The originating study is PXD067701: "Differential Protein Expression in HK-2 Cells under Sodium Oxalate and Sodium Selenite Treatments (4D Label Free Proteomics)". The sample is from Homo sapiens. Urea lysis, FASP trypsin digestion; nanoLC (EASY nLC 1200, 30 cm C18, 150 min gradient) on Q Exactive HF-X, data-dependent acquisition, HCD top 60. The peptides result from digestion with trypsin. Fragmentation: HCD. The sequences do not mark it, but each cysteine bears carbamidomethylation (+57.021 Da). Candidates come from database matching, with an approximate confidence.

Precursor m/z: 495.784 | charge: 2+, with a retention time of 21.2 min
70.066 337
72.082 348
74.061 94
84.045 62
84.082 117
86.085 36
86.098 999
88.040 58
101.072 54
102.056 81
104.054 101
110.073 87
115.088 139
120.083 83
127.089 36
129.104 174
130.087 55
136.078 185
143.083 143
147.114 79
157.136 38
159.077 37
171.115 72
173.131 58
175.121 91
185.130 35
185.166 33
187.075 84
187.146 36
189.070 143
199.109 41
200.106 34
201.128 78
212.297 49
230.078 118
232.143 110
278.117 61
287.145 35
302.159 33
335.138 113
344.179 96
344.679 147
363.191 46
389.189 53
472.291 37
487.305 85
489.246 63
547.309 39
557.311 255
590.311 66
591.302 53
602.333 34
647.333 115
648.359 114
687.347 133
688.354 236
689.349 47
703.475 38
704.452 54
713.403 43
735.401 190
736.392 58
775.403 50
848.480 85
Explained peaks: 147.114 y1, 363.191 y3, 547.309 y5, 648.359 y6, 735.401 y7, 848.480 y8, 143.083 b2, 129.104 y1-H2O, 130.087 y1-NH3, 115.088 a2, 74.061 T immonium, 84.045 E-H2O immonium, 84.082 K-NH3 immonium, 86.098 L/I immonium, 102.056 E immonium
Plausible peptides: {"AALSTALSEK": "fairly confident"}
PTMs: none | Chemical formula: C42H75N11O16 | Calculated monoisotopic mass: 989.5393 Da | Intensity explained: 36% | Stretches of unproven order: A6-L7, S8-E9